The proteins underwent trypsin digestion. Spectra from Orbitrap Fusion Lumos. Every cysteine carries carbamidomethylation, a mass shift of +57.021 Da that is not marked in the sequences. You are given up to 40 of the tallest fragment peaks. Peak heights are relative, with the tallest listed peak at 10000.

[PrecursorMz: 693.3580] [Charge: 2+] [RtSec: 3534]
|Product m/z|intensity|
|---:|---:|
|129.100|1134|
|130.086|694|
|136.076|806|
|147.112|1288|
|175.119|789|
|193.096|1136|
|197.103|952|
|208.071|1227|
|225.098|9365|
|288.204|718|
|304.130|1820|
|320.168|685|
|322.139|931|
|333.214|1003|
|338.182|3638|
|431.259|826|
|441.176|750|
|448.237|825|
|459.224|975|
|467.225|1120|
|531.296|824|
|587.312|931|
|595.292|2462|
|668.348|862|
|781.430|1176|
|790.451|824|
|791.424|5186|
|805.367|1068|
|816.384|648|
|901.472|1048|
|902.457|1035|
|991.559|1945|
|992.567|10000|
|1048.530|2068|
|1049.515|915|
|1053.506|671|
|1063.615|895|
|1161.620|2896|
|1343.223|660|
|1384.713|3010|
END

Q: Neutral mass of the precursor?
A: Multiplying (m/z − 1.00728) by 2 gives a neutral mass of 1384.701 Da.

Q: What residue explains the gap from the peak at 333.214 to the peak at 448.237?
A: A residue mass of 115.027, that of asparagine (N) with deamidation, matches the observed gap of 115.023.

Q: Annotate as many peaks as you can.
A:
y(1): 147.112
y(3): 333.214
y(4): 448.237
y(7): 791.424
y(9): 1048.530
y(10): 1161.620
b(2): 225.098
b(3): 338.182
b(4): 467.225
b(5): 595.292
b(9): 1053.506
y(1)-NH3: 130.086
y(8)-H2O: 901.472
y(8)-NH3: 902.457
b(3)-H2O: 320.168
a(2): 197.103
int(PVFN[Deamidated]): 459.224

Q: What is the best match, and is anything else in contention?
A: SHLEQPVFN[Deamidated]SVK - firm

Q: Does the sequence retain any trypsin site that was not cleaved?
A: The peptide contains none.

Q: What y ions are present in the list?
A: y1, y3, y4, y7, y9 and y10.